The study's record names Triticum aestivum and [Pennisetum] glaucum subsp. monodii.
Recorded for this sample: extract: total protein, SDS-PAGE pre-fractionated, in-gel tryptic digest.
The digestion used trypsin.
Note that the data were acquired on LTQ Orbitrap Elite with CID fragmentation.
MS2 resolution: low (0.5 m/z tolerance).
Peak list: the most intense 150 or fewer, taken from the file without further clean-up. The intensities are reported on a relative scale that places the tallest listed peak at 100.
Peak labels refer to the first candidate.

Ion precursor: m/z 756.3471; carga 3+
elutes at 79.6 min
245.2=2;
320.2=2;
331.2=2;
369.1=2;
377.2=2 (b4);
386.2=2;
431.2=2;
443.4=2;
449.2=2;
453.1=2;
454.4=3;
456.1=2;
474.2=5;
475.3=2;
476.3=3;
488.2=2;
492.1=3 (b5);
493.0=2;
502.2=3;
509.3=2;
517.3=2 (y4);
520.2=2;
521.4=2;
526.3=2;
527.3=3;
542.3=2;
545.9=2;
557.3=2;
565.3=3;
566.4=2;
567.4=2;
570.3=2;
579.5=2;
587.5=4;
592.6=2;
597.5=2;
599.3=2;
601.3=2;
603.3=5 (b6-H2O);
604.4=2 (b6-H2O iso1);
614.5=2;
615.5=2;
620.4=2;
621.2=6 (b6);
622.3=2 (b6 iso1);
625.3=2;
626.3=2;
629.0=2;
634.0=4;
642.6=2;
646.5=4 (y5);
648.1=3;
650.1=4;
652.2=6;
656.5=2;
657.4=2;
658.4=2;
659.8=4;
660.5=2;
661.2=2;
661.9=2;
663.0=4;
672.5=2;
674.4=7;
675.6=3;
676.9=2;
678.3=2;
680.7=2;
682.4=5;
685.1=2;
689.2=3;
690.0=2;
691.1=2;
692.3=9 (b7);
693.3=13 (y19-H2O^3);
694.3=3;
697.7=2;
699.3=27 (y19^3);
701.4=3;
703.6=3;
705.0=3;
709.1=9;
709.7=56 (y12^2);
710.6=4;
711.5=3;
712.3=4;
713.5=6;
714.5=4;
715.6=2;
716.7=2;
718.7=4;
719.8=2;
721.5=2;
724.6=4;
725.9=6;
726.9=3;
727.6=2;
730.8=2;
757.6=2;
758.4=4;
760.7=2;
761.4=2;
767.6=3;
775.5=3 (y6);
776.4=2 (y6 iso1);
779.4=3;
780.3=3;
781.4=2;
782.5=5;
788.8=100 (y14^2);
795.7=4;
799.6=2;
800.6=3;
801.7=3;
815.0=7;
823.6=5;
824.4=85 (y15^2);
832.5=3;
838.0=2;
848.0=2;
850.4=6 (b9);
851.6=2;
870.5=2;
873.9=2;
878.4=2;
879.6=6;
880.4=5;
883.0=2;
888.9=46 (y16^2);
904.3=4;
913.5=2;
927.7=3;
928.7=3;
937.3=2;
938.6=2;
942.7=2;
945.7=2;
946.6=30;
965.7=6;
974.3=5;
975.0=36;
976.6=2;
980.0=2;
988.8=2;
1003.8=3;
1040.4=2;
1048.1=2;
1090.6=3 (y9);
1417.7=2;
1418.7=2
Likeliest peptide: GDFGDEASAPTESDIEETLKR 99%
PTMs: none | Elemental formula: C94H147N25O40 | Precursor error: -1.9 ppm | Bond coverage: 10 of 20 | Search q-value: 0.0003